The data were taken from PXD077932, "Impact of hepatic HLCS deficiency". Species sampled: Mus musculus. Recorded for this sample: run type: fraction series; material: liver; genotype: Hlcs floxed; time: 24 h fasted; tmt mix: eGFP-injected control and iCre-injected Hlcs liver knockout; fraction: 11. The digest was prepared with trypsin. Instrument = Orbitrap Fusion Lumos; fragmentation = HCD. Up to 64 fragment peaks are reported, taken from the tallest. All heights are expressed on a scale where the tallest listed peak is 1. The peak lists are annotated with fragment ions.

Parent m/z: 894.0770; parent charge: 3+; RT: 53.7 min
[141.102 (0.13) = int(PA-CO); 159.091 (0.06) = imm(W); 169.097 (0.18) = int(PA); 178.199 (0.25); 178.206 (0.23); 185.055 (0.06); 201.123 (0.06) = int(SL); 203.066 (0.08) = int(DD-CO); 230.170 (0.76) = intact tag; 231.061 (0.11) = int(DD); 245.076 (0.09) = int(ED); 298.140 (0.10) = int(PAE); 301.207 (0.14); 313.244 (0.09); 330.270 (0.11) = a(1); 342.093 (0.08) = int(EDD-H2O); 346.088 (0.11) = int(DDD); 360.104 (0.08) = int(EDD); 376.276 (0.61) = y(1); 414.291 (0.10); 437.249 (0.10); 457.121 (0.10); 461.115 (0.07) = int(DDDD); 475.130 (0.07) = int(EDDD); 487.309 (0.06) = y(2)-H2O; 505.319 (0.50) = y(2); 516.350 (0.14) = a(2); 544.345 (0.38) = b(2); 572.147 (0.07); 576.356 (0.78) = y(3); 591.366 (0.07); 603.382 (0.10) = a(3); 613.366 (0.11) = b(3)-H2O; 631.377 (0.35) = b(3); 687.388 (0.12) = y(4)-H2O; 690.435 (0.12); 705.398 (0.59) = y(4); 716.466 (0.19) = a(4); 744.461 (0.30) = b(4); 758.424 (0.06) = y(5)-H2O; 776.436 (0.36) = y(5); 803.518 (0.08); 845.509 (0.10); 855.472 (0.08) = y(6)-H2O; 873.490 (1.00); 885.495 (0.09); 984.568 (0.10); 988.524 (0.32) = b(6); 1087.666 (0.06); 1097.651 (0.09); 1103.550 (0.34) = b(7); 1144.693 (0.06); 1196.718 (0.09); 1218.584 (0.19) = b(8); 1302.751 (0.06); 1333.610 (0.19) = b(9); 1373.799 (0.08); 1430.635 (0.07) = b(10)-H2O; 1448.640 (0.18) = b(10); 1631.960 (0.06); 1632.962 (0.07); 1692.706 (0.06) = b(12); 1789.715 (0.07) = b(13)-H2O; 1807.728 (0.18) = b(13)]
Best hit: K(tmt)WSLEDDDDDEDDPAEAEK(tmt)
Confidence in the match: 0.98
PTMs: a TMT 6/10/11-plex tag on K1 and a TMT 6/10/11-plex tag on K19
Monoisotopic mass: 2679.2077 Da
Precursor error: +0.5 ppm
Share of listed intensity explained: 72%
Bonds covered: 15 of 18
Neutral mass: 2679.209 Da